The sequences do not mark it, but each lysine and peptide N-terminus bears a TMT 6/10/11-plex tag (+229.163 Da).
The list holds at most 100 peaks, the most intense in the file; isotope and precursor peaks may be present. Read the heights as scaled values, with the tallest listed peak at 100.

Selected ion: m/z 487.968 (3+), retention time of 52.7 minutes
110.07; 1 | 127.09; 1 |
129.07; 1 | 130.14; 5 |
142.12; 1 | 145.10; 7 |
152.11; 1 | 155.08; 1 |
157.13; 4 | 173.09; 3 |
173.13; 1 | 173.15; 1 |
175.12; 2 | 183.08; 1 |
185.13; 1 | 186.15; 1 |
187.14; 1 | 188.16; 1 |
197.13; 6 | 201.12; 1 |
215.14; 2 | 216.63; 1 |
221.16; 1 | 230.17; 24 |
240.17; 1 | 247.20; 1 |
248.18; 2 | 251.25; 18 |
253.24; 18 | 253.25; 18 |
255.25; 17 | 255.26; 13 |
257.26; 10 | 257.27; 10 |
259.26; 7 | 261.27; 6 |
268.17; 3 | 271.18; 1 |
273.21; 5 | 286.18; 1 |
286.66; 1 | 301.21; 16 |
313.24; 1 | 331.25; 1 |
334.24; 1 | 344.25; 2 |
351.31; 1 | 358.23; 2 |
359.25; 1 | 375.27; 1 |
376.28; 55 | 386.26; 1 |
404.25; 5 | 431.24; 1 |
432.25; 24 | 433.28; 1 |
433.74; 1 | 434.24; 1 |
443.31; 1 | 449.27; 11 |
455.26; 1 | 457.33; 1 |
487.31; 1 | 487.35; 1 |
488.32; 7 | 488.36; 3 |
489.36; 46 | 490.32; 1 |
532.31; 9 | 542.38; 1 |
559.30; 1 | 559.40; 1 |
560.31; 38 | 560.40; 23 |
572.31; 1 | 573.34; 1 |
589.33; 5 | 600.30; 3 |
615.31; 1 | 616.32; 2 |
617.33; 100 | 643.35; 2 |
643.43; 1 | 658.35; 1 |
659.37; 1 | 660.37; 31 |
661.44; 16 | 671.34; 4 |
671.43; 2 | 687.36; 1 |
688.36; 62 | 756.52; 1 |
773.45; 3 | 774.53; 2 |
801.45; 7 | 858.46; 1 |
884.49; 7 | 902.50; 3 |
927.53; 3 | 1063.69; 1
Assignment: AMQGALTAIK (99%)
Theoretical neutral mass: 1460.8791 Da; Share of listed intensity explained: 67%; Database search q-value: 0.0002; From protein: Isocitrate lyase (KIW84_036285, A0A9D4Y472); Taxon: Pisum sativum; Measured neutral mass: 1460.882 Da; Stretches of unproven order: A8-I9
Annotated peaks:
internal GA	129.07
tag reporter	130.14
internal TA-CO	145.10
internal TA-H2O	155.08
internal AL-CO	157.13
internal TA	173.09
internal AL	185.13
internal LT-CO	187.14
internal LT-H2O	197.13
internal LT	215.14
cleaved tag	230.17
internal ALT-H2O	268.17
a1	273.21
internal ALT	286.18
b1	301.21
y1-NH3	359.25
y1	376.28
a2	404.25
b2	432.25
a3	532.31
y3-H2O	542.38
b3	560.31
y3	560.40
a4	589.33
b4-NH3	600.30
b4	617.33
y4-H2O	643.43
a5	660.37
y4	661.44
b5-NH3	671.34
b5	688.36
y5-H2O	756.52
a6	773.45
y5	774.53
b6	801.45
b7-H2O	884.49
b7	902.50

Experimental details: Sample origin: Lathyrus oleraceus subsp. oleraceus. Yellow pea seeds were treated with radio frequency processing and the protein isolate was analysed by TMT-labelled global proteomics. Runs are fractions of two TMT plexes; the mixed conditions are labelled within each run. Recorded for this sample: material: seed protein isolate. Proteins were subjected to digestion with trypsin. Instrument: Q Exactive.